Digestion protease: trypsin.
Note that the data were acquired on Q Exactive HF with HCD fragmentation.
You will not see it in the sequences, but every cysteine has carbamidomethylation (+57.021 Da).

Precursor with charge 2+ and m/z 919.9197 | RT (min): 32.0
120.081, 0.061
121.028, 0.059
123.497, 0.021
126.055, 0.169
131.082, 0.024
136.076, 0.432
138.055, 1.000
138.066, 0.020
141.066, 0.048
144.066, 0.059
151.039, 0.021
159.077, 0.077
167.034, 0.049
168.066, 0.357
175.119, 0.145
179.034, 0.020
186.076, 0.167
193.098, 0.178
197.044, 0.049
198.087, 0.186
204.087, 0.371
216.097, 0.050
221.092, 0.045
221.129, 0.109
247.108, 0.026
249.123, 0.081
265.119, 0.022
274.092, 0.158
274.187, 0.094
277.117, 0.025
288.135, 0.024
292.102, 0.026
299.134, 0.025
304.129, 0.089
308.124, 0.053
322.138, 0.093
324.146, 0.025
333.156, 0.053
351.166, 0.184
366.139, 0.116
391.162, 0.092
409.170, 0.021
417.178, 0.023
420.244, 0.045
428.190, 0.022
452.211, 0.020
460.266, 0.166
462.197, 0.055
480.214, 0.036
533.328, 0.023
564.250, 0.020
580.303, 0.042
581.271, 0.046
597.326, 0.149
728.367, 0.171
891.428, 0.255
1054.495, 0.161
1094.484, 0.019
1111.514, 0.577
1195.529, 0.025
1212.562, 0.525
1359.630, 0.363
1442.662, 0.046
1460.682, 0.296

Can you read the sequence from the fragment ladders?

Precursor (2+) at m/z 919.9197: neutral mass 1837.825 Da.

The y series goes from the C-terminus, and its starting value is water plus a proton (19.018):
y1 175.119: +156.101 = R
y2 274.187: +99.068 = V
y3 460.266: +186.079 = W
y4 597.326: +137.060 = H
y5 728.367: +131.041 = M
y6 891.428: +163.061 = Y
y7 1054.495: +163.067 = Y
y8 1111.514: +57.019 = G
y9 1212.562: +101.048 = T
y10 1359.630: +147.068 = F
y11 1460.682: +101.052 = T
How far from the last y ion to MH+? 378.15 = a stretch that the mass alone does not identify

b series from the N-terminal end, starting value H+ (1.007):
b2 159.077: +158.070 = maybe A + S, or G + T; order not shown
b3 216.097: +57.020 = G
b5 480.214: +264.117 = maybe T + Y; order not shown

b 216.097 plus y 1460.682 differs from the neutral mass plus two protons by 163.06 = Y

Together the steps give (158.070 Da)GYTFTGYYMHWVR, with each open stretch written as its mass.

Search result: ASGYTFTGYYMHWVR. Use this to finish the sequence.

158.070: AS, 158.069 by calculation
The whole peptide comes to 1837.825 Da, against 1837.825 measured.

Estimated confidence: 99%
Peak labels: [(1111.51, "y8"), (1212.56, "y9"), (136.08, "immonium Y"), (1359.63, "y10"), (1460.68, "y11"), (891.43, "y6"), (198.09, "b3-H2O"), (193.10, "GY-CO internal"), (728.37, "y5"), (460.27, "y3"), (1054.50, "y7"), (597.33, "y4"), (175.12, "y1"), (221.13, "TF-CO internal"), (274.19, "y2"), (322.14, "GYT internal"), (304.13, "GYT-H2O internal"), (249.12, "TF internal"), (159.08, "b2"), (120.08, "immonium F"), (462.20, "b5-H2O"), (308.12, "SGY internal"), (216.10, "b3"), (141.07, "b2-H2O"), (1442.66, "y11-H2O"), (221.09, "GY internal"), (580.30, "y4-NH3"), (480.21, "b5"), (247.11, "YT-H2O internal"), (1195.53, "y9-NH3"), (324.15, "HW internal"), (131.08, "a2"), (265.12, "YT internal"), (409.17, "SGYT internal"), (452.21, "a5"), (1094.48, "y8-NH3")]